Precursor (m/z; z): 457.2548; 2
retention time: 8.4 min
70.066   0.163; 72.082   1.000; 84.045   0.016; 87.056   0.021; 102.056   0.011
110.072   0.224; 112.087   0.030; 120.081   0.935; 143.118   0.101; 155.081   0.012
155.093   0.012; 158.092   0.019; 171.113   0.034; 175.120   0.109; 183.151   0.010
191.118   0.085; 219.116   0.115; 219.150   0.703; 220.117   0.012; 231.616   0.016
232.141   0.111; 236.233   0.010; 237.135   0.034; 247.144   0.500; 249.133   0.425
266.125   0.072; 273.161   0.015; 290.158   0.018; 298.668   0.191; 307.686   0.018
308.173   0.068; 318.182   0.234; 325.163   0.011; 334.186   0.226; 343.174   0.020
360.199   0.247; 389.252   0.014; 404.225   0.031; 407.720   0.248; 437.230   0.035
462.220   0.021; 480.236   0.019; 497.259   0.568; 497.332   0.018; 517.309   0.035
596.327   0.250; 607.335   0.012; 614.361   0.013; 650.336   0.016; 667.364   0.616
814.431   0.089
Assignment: VFAVHQGR (confident)
Formula: C41H64N14O10; Calculated monoisotopic mass: 912.4930 Da; Mass error: +2.3 ppm; Explained intensity: 91%; Cleavages seen: 7 of 7; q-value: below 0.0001; Precursor neutral mass: 912.495 Da
Assigned peaks: {"72.082": "immonium V", "84.045": "immonium Q-NH3", "110.072": "immonium H", "112.087": "immonium R-NH3", "120.081": "immonium F", "143.118": "internal-AV-CO", "158.092": "y1-NH3", "171.113": "internal-AV", "175.120": "y1", "219.150": "a2", "232.141": "y2", "237.135": "internal-VH", "247.144": "b2", "249.133": "y4(2+)", "266.125": "internal-HQ", "298.668": "y5(2+)", "308.173": "internal-AVH", "318.182": "b3", "334.186": "y6(2+)", "343.174": "y3-NH3", "360.199": "y3", "407.720": "y7(2+)", "480.236": "y4-NH3", "497.259": "y4", "596.327": "y5", "650.336": "y6-NH3", "667.364": "y6", "814.431": "y7"}

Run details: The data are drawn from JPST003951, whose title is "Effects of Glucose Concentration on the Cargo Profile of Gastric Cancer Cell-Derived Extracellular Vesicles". Species sampled: Mus musculus. Recorded for this sample: strain: GAN-KP gastric cancer cells; material: extracellular vesicles from conditioned medium. Enzymatic digestion was performed using trypsin. The instrument used was Q Exactive.